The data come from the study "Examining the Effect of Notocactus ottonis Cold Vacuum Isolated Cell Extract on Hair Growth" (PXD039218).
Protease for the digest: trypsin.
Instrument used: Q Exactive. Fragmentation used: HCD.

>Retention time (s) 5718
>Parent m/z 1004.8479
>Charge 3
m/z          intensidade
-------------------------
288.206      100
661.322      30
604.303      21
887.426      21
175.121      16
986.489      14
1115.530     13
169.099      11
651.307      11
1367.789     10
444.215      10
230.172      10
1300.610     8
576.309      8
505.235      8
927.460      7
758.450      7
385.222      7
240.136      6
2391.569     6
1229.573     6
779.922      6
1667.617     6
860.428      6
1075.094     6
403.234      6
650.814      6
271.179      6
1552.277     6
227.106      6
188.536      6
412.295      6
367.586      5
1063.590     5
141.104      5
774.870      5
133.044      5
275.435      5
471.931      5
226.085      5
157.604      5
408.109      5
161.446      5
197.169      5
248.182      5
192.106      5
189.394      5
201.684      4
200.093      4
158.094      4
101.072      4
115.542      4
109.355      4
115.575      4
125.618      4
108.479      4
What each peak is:
175.121  y1 +R
288.206  y2 +L
403.234  y3 +N(deam)
758.450  y6 +LLE
1367.789  y13
505.235  b2 +(tmt)-DC(cam)
604.303  b3 +V
661.322  b4 +G
887.426  b6 +PE
986.489  b7 +V
1115.530  b8 +E
1229.573  b9 +N
1300.610  b10 +A
158.094  y1-NH3
271.179  y2-NH3
385.222  y3-H2O
576.309  a3
141.104  int PA-CO
169.099  int PA
227.106  int PE
240.136  int PAA
133.044  imm C(cam)
230.172  intact tag
Ranking:
* (tmt)-DC(cam)VGPEVENAC(cam)ANPAAGTVILLEN(deam)LR, probability 99%
Modified residues: a TMT 6/10/11-plex tag on the N-terminus, carbamidomethylation on C2, carbamidomethylation on C11 and deamidation on N24
Calculated monoisotopic mass: 3011.4895 Da
Precursor error: +10.7 ppm
Share of listed intensity explained: 65%
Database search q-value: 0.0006
Source protein: Phosphoglycerate kinase 1 (Pgk1, P09411)
Residues: 98-123
Observed mass: 3011.522 Da
Order taken from the database: D1-C2, P5-E6, C11-N13, P14-I20, L21-E23